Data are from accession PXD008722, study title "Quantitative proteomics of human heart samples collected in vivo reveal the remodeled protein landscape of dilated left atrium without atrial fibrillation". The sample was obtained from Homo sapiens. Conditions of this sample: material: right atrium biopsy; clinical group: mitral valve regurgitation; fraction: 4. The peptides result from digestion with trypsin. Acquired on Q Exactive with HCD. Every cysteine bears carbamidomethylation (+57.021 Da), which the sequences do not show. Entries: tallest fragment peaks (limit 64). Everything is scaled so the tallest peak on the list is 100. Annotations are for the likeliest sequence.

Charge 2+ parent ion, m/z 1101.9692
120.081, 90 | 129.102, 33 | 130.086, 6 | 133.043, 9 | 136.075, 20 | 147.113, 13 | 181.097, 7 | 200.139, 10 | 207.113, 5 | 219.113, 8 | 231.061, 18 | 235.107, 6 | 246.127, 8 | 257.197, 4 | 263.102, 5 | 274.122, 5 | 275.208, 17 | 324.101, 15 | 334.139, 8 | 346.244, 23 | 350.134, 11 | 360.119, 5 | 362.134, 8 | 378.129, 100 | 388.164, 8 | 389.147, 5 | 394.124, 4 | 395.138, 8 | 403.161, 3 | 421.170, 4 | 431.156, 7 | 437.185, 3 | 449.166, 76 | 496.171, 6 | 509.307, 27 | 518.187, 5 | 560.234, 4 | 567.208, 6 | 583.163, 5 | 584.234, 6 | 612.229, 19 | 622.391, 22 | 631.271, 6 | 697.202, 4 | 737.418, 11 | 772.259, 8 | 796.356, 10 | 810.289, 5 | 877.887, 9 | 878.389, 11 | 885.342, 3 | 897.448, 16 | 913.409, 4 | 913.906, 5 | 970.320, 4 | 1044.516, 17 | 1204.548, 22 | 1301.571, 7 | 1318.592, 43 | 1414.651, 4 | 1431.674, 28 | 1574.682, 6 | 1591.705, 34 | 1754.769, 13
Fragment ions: 147.113 y_1 +K, 275.208 y_2 +K, 346.244 y_3 +A, 509.307 y_4 +Y, 622.391 y_5 +L, 737.418 y_6 +D, 897.448 y_7 +C, 1044.516 y_8 +F, 1204.548 y_9 +C, 1318.592 y_10 +N, 1431.674 y_11 +L, 1591.705 y_12 +C, 796.356 y_12^2, 1754.769 y_13 +Y, 877.887 y_13^2, 913.409 y_14^2 +A, 231.061 b_2 +DD, 378.129 b_3 +F, 449.166 b_4 +A, 612.229 b_5 +Y, 772.259 b_6 +C, 885.342 b_7 +L, 129.102 y_1-18, 130.086 y_1-17, 257.197 y_2-18, 1301.571 y_10-17, 1414.651 y_11-17, 1574.682 y_12-17, 360.119 b_3-18, 431.156 b_4-18, 350.134 a_3, 421.170 a_4, 584.234 a_5, 200.139 int. AK, 207.113 int. AY-28, 219.113 int. FA, 235.107 int. AY, 246.127 int. CL-28, 263.102 int. DF, 274.122 int. CL, 324.101 int. YC, 334.139 int. DFA, 388.164 int. CLN, 389.147 int. CDL, 395.138 int. AYC, 437.185 int. YCL, 583.163 int. CFCD, 120.081 imm. F, 133.043 imm. C(cam), 136.075 imm. Y, 878.389 y_13^2 M+1, 913.906 y_14^2 M+1
Sequence: DDFAYCLNCFCDLYAKK - secure, 99%
PTMs: only the fixed ones | Calculated monoisotopic mass: 2201.9220 Da | Error: +0.8 ppm | Bond coverage: 15 of 16 | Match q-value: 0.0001 | Species: Homo sapiens | Observed mass: 2201.924 Da